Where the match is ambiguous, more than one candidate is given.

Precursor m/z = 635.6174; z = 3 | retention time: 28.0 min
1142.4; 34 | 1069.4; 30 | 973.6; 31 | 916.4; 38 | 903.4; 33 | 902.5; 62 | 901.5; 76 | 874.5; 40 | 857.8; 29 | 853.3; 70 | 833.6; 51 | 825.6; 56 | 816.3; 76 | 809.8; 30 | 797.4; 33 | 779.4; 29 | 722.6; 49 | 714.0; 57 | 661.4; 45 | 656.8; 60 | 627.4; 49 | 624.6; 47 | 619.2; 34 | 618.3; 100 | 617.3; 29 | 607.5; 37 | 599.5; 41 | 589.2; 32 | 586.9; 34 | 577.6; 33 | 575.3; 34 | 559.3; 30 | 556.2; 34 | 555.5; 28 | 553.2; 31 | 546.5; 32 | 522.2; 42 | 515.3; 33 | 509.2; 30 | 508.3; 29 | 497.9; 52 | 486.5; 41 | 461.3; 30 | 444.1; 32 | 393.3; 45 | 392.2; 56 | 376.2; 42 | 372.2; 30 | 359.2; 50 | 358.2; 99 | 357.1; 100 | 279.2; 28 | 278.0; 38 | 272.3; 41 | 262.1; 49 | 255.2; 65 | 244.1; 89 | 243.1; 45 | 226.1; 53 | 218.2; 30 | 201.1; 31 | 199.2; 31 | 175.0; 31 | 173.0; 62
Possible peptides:
1. AEFNMDAMDYHAHKPK: very strong, 99%
Modified residues: none | Chemical formula: C83H121N23O25S2 | Calculated mass: 1903.8345 Da | Error: -2.2 ppm | Explained intensity: 17% | Cleavages seen: 7 of 15 | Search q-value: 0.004 | Order taken from the database: A1-E2, F3-N4, A7-A12, P15-K16
Fragment ions:
y2: 244.1
y14²⁺: 853.3
a2: 173.0
y11²⁺: 656.8
y12²⁺: 722.6
y10²⁺: 599.5
b2: 201.1
y3: 372.2
y4: 509.2
b7 or y13²⁺: 779.4

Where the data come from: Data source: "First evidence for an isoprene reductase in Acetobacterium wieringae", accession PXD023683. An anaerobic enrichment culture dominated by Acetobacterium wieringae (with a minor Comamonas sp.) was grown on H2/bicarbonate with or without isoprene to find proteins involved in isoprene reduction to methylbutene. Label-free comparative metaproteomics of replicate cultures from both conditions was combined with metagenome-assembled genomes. Recorded for this sample: organism: enrichment culture (Acetobacterium wieringae and Comamonas sp.); material: cells; medium: H2/bicarbonate minimal medium; treatment: isoprene; time: 10 days. Digestion: trypsin. MS/MS on Orbitrap Fusion Lumos, fragmentation by HCD. Fragments were measured at unit resolution, so match them within 0.5 m/z.